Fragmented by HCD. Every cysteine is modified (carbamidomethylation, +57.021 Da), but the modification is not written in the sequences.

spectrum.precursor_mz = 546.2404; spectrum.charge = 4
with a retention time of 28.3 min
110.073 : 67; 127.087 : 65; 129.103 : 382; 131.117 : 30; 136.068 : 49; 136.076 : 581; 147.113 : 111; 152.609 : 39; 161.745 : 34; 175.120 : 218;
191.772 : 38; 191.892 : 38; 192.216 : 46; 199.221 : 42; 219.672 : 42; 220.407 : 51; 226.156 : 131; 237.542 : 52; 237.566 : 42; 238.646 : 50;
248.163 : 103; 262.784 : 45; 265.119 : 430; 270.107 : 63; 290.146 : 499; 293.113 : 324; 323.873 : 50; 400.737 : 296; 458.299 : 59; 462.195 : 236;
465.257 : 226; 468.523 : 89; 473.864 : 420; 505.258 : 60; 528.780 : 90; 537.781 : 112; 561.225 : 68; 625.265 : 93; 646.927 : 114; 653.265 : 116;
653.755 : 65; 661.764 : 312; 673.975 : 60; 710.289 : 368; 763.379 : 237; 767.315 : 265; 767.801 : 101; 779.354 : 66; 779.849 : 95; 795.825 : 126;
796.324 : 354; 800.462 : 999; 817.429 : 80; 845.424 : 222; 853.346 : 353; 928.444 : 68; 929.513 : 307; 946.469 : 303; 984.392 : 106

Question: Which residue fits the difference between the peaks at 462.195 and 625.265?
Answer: It works out to 163.070, which fits tyrosine (Y) (residue mass 163.063).

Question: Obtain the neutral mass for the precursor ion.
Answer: M = (m/z − 1.00728) × 4 = 2180.932 Da.

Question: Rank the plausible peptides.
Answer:
1) PKPDGPGGGPGGSHMGGNYGDDR | high, 99%

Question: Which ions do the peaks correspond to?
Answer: 136.076 (imm(Y)); 290.146 (y2); 473.864 (y14+++); 710.289 (y14++); 796.324 (y7); 853.346 (y8); 661.764 (y13++); 767.315 (y16++); 763.379 (b9); 462.195 (y4); 175.120 (y1); 226.156 (b2); 795.825 (y17++); 984.392 (y9); 779.849 (b18++ iso1); 625.265 (y5); 561.225 (y10++); 110.073 (imm(H)); 779.354 (b18++); 270.107 (internal PDG)

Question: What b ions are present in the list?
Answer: b2, b9 and b18.